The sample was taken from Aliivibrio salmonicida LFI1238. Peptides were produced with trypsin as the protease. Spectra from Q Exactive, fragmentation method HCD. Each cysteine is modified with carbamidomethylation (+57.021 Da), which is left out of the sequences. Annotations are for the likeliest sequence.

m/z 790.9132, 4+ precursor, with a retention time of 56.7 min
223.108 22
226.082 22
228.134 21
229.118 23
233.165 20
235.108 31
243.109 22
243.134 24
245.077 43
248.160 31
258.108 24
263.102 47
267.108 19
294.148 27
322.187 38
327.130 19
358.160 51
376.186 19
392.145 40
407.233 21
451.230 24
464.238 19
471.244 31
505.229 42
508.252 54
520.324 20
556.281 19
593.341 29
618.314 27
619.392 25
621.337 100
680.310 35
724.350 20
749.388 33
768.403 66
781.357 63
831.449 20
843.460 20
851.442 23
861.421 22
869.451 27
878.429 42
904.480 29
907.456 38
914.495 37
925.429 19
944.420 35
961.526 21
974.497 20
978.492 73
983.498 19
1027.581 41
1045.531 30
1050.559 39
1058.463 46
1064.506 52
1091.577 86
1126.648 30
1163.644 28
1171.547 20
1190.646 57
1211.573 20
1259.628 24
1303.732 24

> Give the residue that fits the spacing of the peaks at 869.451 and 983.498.
The interval measures 114.047 and matches asparagine (N), residue mass 114.043.

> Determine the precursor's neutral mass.
3159.624 Da, the result of (m/z minus 1.00728) times 4.

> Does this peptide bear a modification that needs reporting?
Reportable modification: yes; oxidation on M26.

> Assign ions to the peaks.
y(2) +M[Oxidation]K (294.148); y(3) +L (407.233); y(7) (907.456); y(8) +A (978.492); y(9) +L (1091.577); y(10) +V (1190.646); y(11) +L (1303.732); y(15)++ (904.480); b(3) +LAH (322.187); b(4) +E (451.230); b(5) +G (508.252); b(6) +I (621.337); b(7) +F (768.403); b(8) +T (869.451); b(9) +N (983.498); b(10)++ +Q (556.281); y(7)-CH4SO (843.460); y(8)-CH4SO (914.495); y(9)-CH4SO (1027.581); y(10)-CH4SO (1126.648); b(8)-H2O (851.442); a(6) (593.341); DEL internal (358.160); LFD internal (376.186); FDE internal (392.145); DELL internal (471.244); ELFD internal (505.229)

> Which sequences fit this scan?
1. LAHEGIFTNQELFDELLVLADEQKLM[Oxidation]K, secure

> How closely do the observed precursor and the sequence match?
Using the theoretical m/z of 790.9113, one obtains an error of +2.4 ppm.

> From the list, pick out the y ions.
y2, y3, y7, y8, y9, y10, y11 and y15.